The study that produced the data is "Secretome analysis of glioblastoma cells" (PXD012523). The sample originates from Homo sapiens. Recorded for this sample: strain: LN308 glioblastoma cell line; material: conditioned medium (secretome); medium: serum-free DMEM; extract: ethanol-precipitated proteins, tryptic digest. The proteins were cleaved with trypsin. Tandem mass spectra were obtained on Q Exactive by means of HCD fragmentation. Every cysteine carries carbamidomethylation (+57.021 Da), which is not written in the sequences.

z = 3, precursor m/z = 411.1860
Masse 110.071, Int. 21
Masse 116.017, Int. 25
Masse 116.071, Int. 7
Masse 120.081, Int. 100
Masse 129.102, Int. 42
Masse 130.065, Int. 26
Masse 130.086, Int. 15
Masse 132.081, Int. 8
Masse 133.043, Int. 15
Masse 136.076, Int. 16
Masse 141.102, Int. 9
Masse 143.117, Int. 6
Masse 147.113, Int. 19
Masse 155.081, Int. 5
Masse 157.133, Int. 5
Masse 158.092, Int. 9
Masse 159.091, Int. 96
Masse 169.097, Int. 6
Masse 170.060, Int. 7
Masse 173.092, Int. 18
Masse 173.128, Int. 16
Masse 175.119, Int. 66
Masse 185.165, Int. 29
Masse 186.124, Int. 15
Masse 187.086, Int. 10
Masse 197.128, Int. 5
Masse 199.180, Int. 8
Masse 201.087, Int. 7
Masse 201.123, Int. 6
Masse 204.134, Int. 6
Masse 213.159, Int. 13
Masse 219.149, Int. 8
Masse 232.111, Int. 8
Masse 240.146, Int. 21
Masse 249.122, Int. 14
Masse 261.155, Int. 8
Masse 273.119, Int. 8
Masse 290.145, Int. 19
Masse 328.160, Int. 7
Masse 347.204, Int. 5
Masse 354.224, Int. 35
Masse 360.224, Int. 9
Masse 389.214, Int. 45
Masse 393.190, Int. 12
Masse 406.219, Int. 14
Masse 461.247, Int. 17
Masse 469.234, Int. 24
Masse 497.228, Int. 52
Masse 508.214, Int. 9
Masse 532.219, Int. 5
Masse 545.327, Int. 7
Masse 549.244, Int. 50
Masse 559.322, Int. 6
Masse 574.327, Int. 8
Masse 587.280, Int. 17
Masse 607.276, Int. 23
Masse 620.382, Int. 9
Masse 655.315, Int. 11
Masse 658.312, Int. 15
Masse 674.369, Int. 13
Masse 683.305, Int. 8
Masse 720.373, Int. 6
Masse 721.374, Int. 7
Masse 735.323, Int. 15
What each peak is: 159.091 immonium W, 175.119 y1, 497.228 b4, 549.244 y4, 389.214 y3, 469.234 a4, 240.146 b2, 290.145 y2, 735.323 y5, 133.043 immonium C(cam), 655.315 a5, 158.092 y1-NH3, 273.119 y2-NH3, 683.305 b5, 532.219 y4-NH3
Top hit: (+26.02)-RGPCWCVDR
P(correct): 85%
Competing matches: another sequence or form (prob. 15%)
Modifications: an acetaldehyde adduct on the N-terminus; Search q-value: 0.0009; Organism: Homo sapiens; Neutral mass: 1230.536 Da; Order taken from the database: R1-G2, P3-C4